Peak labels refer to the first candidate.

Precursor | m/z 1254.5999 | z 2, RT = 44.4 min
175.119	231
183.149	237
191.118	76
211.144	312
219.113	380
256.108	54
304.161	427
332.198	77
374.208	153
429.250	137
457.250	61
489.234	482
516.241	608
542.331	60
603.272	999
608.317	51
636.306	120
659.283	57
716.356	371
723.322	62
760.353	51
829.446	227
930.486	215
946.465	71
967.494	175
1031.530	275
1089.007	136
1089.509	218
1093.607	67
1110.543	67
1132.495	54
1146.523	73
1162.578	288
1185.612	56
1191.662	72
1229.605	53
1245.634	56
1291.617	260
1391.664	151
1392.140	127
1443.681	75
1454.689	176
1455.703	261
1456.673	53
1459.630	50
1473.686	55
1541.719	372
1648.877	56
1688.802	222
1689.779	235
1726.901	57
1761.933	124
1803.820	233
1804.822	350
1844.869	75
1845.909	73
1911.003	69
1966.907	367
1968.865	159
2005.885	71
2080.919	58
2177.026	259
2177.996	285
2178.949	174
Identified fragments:
  175.119 y1 +R
  304.161 y2 +E
  516.241 y4 +PD
  603.272 y5 +S
  716.356 y6 +L
  829.446 y7 +L
  930.486 y8 +T
  1031.530 y9 +T
  1162.578 y10 +M
  1291.617 y11 +E
  1454.689 y12 +Y
  1541.719 y13 +S
  1688.802 y14 +F
  1803.820 y15 +D
  2177.026 y18 +PIY
  1089.007 y18^2+
  219.113 b2 +AF
  332.198 b3 +L
  429.250 b4 +P
  542.331 b5 +I
  967.494 b8 +YDF
  191.118 a2
  183.149 int(LP-CO)
  211.144 int(LP)
  374.208 int(PIY)
  489.234 int(PIYD)
  636.306 int(PIYDF)
  1089.509 y18^2+ isotope
  1455.703 y12 isotope
  1804.822 y15 isotope
Potential peptides:
* AFLPIYDFSYEMTTLLSPDER (prob. 99%)
Modified residues: none | Calculated monoisotopic mass: 2507.1930 Da | Error: -3.1 ppm | Intensity explained: 72% | Cleavages seen: 18 of 20 | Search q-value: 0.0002 | Protein: Universal stress protein E (uspE, P0AAC2) | Protein positions: 37-57 | Measured neutral mass: 2507.185 Da | Stretches of unproven order: A1-F2, P18-D19

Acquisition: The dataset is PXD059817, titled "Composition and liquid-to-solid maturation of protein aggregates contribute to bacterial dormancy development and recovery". Biological source: Escherichia coli. Recorded for this sample: material: cells; extract: insoluble protein aggregates (detergent-washed pellet). Proteolysis: trypsin. Measurements were performed with Q Exactive HF as the instrument.